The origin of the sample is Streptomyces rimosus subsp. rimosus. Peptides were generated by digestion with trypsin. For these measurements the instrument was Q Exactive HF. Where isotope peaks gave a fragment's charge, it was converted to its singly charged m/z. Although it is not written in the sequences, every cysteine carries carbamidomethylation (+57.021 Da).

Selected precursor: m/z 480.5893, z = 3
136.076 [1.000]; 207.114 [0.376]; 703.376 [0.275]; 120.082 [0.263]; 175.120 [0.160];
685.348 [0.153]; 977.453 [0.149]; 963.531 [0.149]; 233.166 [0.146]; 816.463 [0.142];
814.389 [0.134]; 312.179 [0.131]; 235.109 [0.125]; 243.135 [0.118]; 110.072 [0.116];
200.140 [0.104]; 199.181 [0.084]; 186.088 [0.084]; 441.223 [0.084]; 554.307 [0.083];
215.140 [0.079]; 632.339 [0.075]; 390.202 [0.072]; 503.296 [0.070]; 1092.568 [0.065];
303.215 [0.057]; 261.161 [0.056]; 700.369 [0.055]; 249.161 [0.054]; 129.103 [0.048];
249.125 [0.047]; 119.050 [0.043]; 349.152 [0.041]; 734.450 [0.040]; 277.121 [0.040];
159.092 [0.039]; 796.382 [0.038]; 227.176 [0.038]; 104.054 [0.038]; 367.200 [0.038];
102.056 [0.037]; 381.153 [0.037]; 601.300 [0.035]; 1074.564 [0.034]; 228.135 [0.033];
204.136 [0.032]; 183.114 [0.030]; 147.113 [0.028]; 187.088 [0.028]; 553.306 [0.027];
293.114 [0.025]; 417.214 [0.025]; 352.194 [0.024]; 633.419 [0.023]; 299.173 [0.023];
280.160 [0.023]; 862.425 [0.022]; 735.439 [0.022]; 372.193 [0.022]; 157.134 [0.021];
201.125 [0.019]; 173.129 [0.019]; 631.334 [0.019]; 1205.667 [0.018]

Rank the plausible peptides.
{"AYLEFLAEAEKR": "confident"}

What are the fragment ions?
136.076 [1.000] imm(Y); 207.114 [0.376] a2; 703.376 [0.275] y6; 120.082 [0.263] imm(F); 175.120 [0.160] y1;
685.348 [0.153] unknown; 977.453 [0.149] unknown; 963.531 [0.149] y8; 233.166 [0.146] int. FL-CO; 816.463 [0.142] y7;
814.389 [0.134] unknown; 312.179 [0.131] unknown; 235.109 [0.125] b2; 243.135 [0.118] int. LE; 110.072 [0.116] unknown;
200.140 [0.104] unknown; 199.181 [0.084] unknown; 186.088 [0.084] unknown; 441.223 [0.084] unknown; 554.307 [0.083] unknown;
215.140 [0.079] int. LE-CO; 632.339 [0.075] y5; 390.202 [0.072] int. LEF; 503.296 [0.070] y4; 1092.568 [0.065] y9;
303.215 [0.057] y2; 261.161 [0.056] int. FL; 700.369 [0.055] unknown; 249.161 [0.054] unknown; 129.103 [0.048] unknown;
249.125 [0.047] int. EF-CO; 119.050 [0.043] unknown; 349.152 [0.041] unknown; 734.450 [0.040] unknown; 277.121 [0.040] int. EF;
159.092 [0.039] unknown; 796.382 [0.038] unknown; 227.176 [0.038] unknown; 104.054 [0.038] unknown; 367.200 [0.038] unknown;
102.056 [0.037] imm(E); 381.153 [0.037] unknown; 601.300 [0.035] unknown; 1074.564 [0.034] y9-H2O; 228.135 [0.033] unknown;
204.136 [0.032] unknown; 183.114 [0.030] unknown; 147.113 [0.028] unknown; 187.088 [0.028] unknown; 553.306 [0.027] unknown;
293.114 [0.025] unknown; 417.214 [0.025] unknown; 352.194 [0.024] y6++; 633.419 [0.023] unknown; 299.173 [0.023] unknown;
280.160 [0.023] unknown; 862.425 [0.022] unknown; 735.439 [0.022] unknown; 372.193 [0.022] int. LEF-H2O; 157.134 [0.021] unknown;
201.125 [0.019] unknown; 173.129 [0.019] unknown; 631.334 [0.019] unknown; 1205.667 [0.018] y10

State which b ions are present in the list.
b2.

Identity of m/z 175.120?
The ion y1 gives the peak at m/z 175.120; it corresponds to the last residue (R), charge 1+.

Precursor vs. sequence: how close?
Taking 480.5892 as the calculated m/z, the error equals +0.3 ppm.

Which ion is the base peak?
Assignment for m/z 136.076: imm(Y), i.e. the immonium ion of tyrosine.